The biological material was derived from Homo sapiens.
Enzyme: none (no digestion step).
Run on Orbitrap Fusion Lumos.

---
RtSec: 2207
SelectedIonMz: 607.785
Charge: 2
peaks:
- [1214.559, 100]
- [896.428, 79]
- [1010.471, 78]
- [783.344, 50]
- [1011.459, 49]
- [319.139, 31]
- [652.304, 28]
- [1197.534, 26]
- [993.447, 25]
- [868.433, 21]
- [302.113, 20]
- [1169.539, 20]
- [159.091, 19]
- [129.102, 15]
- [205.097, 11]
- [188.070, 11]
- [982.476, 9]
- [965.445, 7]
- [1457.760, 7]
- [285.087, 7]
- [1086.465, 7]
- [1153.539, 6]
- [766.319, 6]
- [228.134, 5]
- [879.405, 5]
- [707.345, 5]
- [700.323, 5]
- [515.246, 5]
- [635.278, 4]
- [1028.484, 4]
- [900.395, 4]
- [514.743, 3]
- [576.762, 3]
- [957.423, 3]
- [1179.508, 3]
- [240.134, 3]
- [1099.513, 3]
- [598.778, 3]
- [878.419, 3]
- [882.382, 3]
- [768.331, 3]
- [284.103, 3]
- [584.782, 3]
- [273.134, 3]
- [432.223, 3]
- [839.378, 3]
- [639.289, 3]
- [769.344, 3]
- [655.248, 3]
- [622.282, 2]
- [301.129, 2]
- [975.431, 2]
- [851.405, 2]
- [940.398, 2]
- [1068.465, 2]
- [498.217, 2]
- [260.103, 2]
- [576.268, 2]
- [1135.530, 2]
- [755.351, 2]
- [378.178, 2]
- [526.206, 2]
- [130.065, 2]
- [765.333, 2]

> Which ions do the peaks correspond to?
ion	m/z
y1	205.097
y2	319.139
y3	432.223
y5	700.323
y7	957.423
y8	1086.465
b4	515.246
b5	652.304
b6	783.344
b7	896.428
b8	1010.471
y2-H2O	301.129
y2-NH3	302.113
y7-NH3	940.398
b2-H2O	240.134
b4-NH3	498.217
b5-NH3	635.278
b6-H2O	765.333
b6-NH3	766.319
b7-H2O	878.419
b7-NH3	879.405
b8-NH3	993.447
a6	755.351
a7	868.433
a8	982.476
precursor-H2O++	598.778
precursor	1214.559
int(IN)	228.134
int(QEHM)	526.206
imm(W)	159.091

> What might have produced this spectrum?
KEQEHMINW
Confidence: 0.99
Other contenders: -